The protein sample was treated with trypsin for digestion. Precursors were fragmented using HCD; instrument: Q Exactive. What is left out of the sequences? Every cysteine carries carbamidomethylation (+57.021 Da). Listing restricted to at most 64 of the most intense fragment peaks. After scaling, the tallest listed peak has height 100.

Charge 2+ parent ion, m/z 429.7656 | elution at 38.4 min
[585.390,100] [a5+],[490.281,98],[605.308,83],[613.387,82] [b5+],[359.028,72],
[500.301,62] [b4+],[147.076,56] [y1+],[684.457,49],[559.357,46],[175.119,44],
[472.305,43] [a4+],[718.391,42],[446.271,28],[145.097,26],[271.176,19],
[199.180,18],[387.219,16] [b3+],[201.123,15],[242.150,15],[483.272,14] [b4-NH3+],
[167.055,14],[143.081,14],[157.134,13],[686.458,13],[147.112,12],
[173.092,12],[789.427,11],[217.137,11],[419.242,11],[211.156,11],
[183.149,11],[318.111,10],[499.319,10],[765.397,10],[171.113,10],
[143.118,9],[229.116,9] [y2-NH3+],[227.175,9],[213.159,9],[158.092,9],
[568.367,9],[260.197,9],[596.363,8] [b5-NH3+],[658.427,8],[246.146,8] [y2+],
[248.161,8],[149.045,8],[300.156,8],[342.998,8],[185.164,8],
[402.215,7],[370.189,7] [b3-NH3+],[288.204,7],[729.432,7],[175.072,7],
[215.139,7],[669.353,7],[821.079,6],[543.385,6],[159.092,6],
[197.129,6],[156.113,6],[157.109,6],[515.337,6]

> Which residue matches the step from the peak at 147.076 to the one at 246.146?
The difference is 99.070, which corresponds to valine (V), residue mass 99.068.

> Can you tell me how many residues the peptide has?
7 amino acid residues.

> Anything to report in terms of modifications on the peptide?
Nope.

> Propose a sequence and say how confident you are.
* RVMLLVQ [90%]

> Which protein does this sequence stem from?
6-phosphogluconate dehydrogenase, decarboxylating (MMYC01_202866, A0A175W9A6), residues 99 to 105.

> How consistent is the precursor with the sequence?
Error in ppm: +1.1 (calculated m/z 429.7651).

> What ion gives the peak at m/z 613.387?
Ion b5+ is the peak at m/z 613.387: the first 5 residues (RVMLL), charge 1+.